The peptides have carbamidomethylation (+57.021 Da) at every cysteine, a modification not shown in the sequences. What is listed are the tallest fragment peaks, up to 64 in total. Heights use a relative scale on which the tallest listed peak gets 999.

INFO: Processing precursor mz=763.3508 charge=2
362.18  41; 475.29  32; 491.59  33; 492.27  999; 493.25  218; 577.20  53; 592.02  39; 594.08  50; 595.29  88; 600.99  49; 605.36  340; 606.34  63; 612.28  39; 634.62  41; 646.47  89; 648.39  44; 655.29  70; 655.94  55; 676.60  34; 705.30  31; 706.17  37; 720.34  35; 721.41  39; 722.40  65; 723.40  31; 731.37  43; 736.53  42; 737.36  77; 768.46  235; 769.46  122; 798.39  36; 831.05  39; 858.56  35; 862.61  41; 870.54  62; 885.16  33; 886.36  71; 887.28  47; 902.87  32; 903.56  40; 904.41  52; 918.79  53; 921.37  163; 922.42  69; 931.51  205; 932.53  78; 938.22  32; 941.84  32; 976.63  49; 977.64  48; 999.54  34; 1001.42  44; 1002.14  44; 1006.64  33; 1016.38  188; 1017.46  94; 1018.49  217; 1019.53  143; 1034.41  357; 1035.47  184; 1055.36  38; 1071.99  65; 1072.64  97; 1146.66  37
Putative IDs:
#1 DTYQSYYLPGYR: 99%
Mods: none; Formula: C71H96N16O22; Precursor mass error: -1.0 ppm; Cleavages seen: 7 of 11; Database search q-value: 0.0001; Protein match: Tektin (TEKT5, E1C109); Protein's organism: Gallus gallus
Ions assigned: 362.18: b3-H2O, 475.29: y4-NH3, 492.27: y4, 493.25: y4 iso1, 577.20: b5-H2O, 595.29: b5, 605.36: y5, 606.34: y5 iso1, 646.47: y10-H2O^2, 655.29: y10^2, 768.46: y6, 769.46: y6 iso1, 904.41: b7-NH3, 921.37: b7, 922.42: b7 iso1, 931.51: y7, 932.53: y7 iso1, 1016.38: b8-H2O, 1018.49: y8, 1019.53: y8 iso1, 1034.41: b8, 1035.47: b8 iso1, 1146.66: y9

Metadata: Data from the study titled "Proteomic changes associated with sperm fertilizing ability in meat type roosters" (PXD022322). Biological source: Gallus gallus. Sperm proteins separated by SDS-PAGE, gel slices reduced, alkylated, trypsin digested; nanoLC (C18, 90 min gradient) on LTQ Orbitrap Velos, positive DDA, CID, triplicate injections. Protein digestion was performed with trypsin. Spectrometer: LTQ Orbitrap Velos. The fragment scans are low resolution (about ±0.5 m/z).